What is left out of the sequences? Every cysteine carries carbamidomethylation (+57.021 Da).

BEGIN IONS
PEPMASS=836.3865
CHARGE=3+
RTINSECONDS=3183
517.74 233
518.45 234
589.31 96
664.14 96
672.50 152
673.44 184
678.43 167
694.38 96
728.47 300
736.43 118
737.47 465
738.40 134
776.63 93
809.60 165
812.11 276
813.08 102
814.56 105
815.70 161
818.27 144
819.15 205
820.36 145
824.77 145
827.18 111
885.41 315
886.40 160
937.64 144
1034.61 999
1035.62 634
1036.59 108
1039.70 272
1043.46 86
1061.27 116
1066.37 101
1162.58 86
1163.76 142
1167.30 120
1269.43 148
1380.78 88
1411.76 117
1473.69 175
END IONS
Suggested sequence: NGHNEADFPDFTQPQMYQIVR - secure, 99%
Modifications: none
Formula: C110H159N31O35S
Precursor error: +1.6 ppm
Explained intensity: 57%
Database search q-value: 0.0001
Source protein: 2-oxoglutarate dehydrogenase subunit, putative (Tb11.47.0004, Q387A7)
Species: Trypanosoma brucei
Observed mass: 2506.138 Da
Ions assigned:
ion	m/z
b12²⁺	673.44
y5	678.43
b13-H2O²⁺	728.47
b13²⁺	737.47
y6	809.60
y13²⁺	812.11
b8	885.41
b8 isotope	886.40
y7	937.64
y8	1034.61
y8 isotope	1035.62
y17²⁺	1043.46
b18²⁺	1061.27
y9	1162.58
b20²⁺	1167.30
b13	1473.69

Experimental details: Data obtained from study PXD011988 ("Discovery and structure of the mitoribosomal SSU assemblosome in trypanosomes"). The sample was taken from Trypanosoma brucei brucei TREU927. Sample details: strain: TREU927; material: affinity-purified mitoribosomal small subunit assembly intermediate. Proteolytic enzyme: trypsin. Spectrometer: LTQ Orbitrap Elite. Fragment tolerance: 0.5 m/z.